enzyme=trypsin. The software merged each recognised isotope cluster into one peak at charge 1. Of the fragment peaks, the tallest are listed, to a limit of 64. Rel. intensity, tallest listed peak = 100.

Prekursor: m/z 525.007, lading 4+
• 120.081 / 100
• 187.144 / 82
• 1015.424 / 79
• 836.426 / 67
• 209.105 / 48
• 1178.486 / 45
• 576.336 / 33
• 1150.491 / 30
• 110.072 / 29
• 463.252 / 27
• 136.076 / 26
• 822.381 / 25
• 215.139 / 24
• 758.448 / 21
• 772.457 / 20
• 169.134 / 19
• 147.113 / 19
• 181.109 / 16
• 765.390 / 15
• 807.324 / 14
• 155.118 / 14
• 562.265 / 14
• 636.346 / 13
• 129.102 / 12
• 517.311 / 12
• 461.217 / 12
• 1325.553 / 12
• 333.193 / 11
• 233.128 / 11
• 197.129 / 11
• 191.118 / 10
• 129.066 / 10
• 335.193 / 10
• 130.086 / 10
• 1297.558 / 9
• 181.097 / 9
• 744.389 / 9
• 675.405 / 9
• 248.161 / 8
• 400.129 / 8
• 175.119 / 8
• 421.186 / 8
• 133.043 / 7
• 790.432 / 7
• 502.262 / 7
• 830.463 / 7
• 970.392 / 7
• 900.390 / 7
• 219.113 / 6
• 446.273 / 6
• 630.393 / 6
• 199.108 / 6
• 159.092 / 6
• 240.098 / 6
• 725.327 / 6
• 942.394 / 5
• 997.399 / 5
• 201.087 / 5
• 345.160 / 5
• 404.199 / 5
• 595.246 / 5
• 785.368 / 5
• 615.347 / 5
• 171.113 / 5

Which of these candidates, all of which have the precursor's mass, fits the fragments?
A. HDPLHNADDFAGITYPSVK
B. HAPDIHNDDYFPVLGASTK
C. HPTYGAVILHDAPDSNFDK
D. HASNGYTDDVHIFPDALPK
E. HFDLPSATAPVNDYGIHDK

Choice B, HAPDIHNDDYFPVLGASTK. Looking at matched b and y ions, we get 4 for A, 14 for B, 4 for C, 2 for D and 2 for E.

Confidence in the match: 99%
Ions assigned:
- 147.113: y1 +K
- 248.161: y2 +T
- 335.193: y3 +S
- 463.252: y5 +GA
- 576.336: y6 +L
- 675.405: y7 +V
- 772.457: y8 +P
- 209.105: b2 +HA
- 421.186: b4 +PD
- 785.368: b7 +IHN
- 900.390: b8 +D
- 1015.424: b9 +D
- 1178.486: b10 +Y
- 1325.553: b11 +F
- 129.102: y1-H2O
- 130.086: y1-NH3
- 181.109: a2
- 1150.491: a10
- 1297.558: a11
- 129.066: int(GA)
- 169.134: int(PV-CO)
- 171.113: int(LG)
- 197.129: int(PV)
- 110.072: imm. H
- 120.081: imm. F
- 136.076: imm. Y